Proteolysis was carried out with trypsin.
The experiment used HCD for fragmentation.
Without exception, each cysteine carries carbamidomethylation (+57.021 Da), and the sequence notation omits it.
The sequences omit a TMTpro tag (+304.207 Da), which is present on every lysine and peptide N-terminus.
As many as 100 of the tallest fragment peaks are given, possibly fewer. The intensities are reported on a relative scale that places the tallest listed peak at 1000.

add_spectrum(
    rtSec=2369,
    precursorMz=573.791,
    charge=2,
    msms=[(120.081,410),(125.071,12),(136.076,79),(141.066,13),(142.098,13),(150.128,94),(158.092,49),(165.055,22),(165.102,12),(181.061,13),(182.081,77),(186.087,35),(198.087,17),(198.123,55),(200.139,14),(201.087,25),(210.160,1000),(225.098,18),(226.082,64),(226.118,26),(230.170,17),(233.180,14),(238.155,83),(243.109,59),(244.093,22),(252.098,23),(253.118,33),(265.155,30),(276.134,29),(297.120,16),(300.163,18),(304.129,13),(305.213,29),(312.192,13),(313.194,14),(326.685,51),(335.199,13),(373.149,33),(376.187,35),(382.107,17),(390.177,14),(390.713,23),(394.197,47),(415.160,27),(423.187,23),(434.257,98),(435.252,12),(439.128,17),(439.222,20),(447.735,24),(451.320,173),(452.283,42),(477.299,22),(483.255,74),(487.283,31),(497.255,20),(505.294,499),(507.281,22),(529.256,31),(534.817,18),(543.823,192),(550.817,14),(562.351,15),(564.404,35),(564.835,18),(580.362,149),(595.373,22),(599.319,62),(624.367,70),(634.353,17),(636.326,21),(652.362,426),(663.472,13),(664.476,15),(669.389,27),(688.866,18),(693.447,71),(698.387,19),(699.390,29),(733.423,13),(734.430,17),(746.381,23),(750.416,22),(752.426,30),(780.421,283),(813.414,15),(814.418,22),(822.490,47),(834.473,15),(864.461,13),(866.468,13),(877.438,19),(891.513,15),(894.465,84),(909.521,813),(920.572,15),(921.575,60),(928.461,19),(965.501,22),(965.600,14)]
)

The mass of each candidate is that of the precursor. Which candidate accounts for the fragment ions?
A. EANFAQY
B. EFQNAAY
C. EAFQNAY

Answer: C
Matching the b and y ions to the spectrum gives 4 for A, 5 for B and 8 for C.

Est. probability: 98%
Fragment annotation: b_2 = 505.29, b_3 = 652.36, imm. F = 120.08, b_4 = 780.42, b_1 = 434.26, b_5 = 894.47, imm. Y = 136.08, y_1 = 182.08, a_3 = 624.37, y_2 = 253.12, b_2-H2O = 487.28, a_4 = 752.43, tag ion = 305.21, b_6 = 965.50, a_2 = 477.30, b_5-NH3 = 877.44, b_3-H2O = 634.35, internal FQN = 390.18, a_5 = 866.47